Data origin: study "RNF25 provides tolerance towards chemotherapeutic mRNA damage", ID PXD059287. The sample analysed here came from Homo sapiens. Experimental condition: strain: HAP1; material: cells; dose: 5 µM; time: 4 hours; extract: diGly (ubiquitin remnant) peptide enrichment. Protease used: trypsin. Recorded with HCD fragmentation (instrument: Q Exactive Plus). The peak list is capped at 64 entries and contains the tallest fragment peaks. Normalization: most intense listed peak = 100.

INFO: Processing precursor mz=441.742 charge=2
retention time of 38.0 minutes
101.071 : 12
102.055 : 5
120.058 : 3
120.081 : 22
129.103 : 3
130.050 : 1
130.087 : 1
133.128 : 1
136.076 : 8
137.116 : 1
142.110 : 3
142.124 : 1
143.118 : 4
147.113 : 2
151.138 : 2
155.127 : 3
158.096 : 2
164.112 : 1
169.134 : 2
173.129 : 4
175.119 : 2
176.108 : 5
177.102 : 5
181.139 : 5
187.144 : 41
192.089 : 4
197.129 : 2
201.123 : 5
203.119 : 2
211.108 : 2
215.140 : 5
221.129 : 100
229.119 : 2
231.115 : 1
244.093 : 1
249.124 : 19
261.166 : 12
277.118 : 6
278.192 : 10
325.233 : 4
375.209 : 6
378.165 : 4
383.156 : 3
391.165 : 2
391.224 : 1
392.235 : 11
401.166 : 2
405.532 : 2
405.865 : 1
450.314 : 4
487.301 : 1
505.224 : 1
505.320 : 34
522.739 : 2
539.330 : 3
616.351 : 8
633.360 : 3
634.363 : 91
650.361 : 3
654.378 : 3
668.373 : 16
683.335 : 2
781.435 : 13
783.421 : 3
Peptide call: TFEINPR(+6.02)
Probability: 0.99
Runners-up: none
Molecular formula: C33[13C]6H61N11O12; Calculated monoisotopic mass: 881.4702 Da; Explained intensity: 65%; Cleavages seen: 6 of 6; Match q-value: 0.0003; Neutral mass: 881.469 Da; Order not fixed by the main ion series: none
Explained peaks: 102.055 imm(E) | 120.081 imm(F) | 164.112 y1-NH3 | 181.139 y1 | 221.129 a2 | 231.115 b2-H2O | 249.124 b2 | 261.166 y2-NH3 | 277.118 internal FE | 278.192 y2 | 375.209 y3-NH3 | 378.165 b3 | 392.235 y3 | 505.320 y4 | 616.351 y5-H2O | 634.363 y5 | 781.435 y6